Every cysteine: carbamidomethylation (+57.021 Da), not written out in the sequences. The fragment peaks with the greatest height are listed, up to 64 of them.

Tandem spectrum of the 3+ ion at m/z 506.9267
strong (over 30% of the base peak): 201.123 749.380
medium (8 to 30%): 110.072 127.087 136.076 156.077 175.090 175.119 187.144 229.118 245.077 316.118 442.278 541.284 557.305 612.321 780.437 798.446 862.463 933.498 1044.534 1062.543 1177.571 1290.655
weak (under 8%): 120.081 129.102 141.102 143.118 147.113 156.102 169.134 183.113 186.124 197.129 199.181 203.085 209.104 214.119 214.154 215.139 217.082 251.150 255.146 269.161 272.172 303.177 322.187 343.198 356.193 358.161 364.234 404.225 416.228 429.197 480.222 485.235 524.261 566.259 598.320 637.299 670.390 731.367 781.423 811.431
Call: DIIDEALHAHTQR
Probability: 0.99
Mods: none; Chemical formula: C64H103N21O22; Error: -0.3 ppm; Matched intensity: 58%; Cleavages seen: 11 of 12; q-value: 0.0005; Measured neutral mass: 1517.758 Da
Annotated peaks:
175.119 y1
303.177 y2
404.225 y3
541.284 y4
612.321 y5
749.380 y6
862.463 y7
933.498 y8
1062.543 y9
1177.571 y10
1290.655 y11
229.118 b2
524.261 y4-NH3
731.367 y6-H2O
1044.534 y9-H2O
201.123 a2
209.104 int(HA)
217.082 int(DE-CO)
245.077 int(DE)
251.150 int(LH)
322.187 int(ALH)
358.161 int(IDE)
429.197 int(IDEA)
110.072 immonium H

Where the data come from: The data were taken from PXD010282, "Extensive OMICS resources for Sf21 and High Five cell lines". The study's record names Spodoptera frugiperda and Trichoplusia ni. Experimental condition: strain: Sf21; material: cells; extract: tryptic peptides, high pH reversed-phase prefractionated; method: MaxQuant Andromeda peak list, HCD FTMS. The proteins were cleaved with trypsin. The peak lists were processed by MaxQuant, which moves fragments of known charge to their 1+ m/z.